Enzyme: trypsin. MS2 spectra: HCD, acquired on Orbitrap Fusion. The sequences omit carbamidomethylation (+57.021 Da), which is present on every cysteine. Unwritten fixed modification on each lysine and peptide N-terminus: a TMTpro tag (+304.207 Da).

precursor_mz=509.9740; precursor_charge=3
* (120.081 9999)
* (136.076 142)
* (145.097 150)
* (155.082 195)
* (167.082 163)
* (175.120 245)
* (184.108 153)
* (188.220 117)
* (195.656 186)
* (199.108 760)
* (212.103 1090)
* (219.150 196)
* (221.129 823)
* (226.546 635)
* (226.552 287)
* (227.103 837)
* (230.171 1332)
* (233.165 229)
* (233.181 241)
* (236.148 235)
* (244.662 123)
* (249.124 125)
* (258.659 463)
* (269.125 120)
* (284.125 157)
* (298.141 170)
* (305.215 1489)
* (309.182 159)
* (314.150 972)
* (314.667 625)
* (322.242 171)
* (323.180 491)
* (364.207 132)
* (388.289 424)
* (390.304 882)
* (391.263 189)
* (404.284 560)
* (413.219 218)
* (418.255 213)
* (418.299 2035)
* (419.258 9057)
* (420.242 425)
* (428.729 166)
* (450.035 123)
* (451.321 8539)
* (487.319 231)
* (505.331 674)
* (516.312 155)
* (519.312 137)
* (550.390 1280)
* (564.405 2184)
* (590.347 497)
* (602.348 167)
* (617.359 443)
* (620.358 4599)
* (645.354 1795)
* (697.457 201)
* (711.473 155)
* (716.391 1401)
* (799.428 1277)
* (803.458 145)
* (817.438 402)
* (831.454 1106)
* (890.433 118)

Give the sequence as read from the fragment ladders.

For the precursor at m/z 509.9740 in charge state 3+, the neutral mass is 1526.900 Da.

y ions, from the C-terminus, starting at water plus a proton (19.018):
y1 451.321: +432.303 = K(+304.21)
y2 564.405: +113.084 = L/I
y3 711.473: +147.068 = F
Delta mass, final y ion to intact peptide (MH+): 816.43 = a stretch that the mass alone does not identify

With a proton (1.007) as the starting point, the b ladder from the N-terminus reads:
b1 419.258: +418.251 = N with the terminal +304.21
b2 516.312: +97.054 = P
b3 645.354: +129.042 = E
b4 716.391: +71.037 = A
b5 817.438: +101.047 = T
Subtracting water and the last b ion from MH+: 692.46 = a stretch that the mass alone does not identify

The matching peptide is NPEATFLK; 1526.895 Da is its calculated mass. The mass differences alone cannot distinguish L from I.

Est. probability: 99%
Annotation:
451.32	y1
564.41	y2
711.47	y3
419.26	b1
516.31	b2
645.35	b3
716.39	b4
817.44	b5
799.43	b5-H2O
391.26	a1
617.36	a3
199.11	internal-PE-CO
221.13	internal-TF-CO
227.10	internal-PE
249.12	internal-TF
298.14	internal-PEA
120.08	imm. F
305.22	tag ion